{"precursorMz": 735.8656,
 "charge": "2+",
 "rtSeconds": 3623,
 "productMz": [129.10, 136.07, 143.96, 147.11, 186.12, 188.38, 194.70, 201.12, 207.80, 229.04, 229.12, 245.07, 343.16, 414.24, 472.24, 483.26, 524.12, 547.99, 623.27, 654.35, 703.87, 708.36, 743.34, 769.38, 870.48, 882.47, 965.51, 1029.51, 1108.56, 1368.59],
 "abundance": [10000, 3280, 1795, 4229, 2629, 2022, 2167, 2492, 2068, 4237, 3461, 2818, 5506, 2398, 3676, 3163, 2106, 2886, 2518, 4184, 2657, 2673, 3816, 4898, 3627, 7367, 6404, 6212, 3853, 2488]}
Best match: LDNVM[+15.9949]LDAEGHIK 99%
PTMs: oxidation on M5 | Monoisotopic mass: 1469.7184 Da | Precursor error: -1.2 ppm | Share of listed intensity explained: 46% | Bonds covered: 7 of 12 | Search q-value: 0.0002 | Protein: Protein kinase C gamma type (PRKCG, P05129) | Taxon: Homo sapiens | Stretches of unproven order: L1-D2, A8-I12
Peak annotations: 129.10 is y1-H2O, 147.11 is y1, 201.12 is a2, 229.12 is b2, 343.16 is b3, 654.35 is y6, 703.87 is parent-CH4SO^2, 769.38 is y7, 882.47 is y8, 1029.51 is y9

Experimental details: Source organism: Homo sapiens. Protease for the digest: trypsin. Instrument and fragmentation method: Orbitrap Eclipse, HCD.